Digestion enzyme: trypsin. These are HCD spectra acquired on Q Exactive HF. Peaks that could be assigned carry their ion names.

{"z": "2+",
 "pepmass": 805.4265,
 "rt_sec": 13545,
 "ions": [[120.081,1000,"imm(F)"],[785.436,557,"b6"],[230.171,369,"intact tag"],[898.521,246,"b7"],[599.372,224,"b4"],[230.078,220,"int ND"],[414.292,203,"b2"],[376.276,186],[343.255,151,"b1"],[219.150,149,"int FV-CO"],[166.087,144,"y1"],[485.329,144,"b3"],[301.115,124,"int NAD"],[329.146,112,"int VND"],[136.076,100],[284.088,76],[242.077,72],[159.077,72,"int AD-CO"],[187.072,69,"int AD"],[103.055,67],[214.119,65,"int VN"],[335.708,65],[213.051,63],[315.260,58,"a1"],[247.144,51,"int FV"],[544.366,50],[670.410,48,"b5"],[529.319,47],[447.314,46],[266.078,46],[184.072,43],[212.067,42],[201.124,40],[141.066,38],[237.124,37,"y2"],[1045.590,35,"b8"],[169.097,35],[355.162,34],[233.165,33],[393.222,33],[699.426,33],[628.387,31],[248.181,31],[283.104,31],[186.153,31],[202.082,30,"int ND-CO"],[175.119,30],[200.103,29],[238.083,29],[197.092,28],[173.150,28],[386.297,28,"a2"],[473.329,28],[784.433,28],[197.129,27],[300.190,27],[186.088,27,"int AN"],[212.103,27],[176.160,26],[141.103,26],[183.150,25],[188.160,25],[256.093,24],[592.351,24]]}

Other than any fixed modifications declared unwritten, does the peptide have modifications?
Yes, it is modified: a TMT 6/10/11-plex tag on the N-terminus.

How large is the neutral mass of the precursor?
1608.838 Da. Working: subtract the proton mass 1.00728 from the m/z, then multiply by 2.

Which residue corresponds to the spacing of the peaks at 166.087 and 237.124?
The spacing comes out at 71.037. That corresponds to alanine (A), residue mass 71.037.

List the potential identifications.
* [TMT6plex]-LAANADLFVNDAF (high)

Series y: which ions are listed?
y1 and y2.

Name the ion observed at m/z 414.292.
The peak at m/z 414.292 is assigned to b2, which represents the first 2 residues (LA), charge 1+.

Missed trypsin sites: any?
There are none.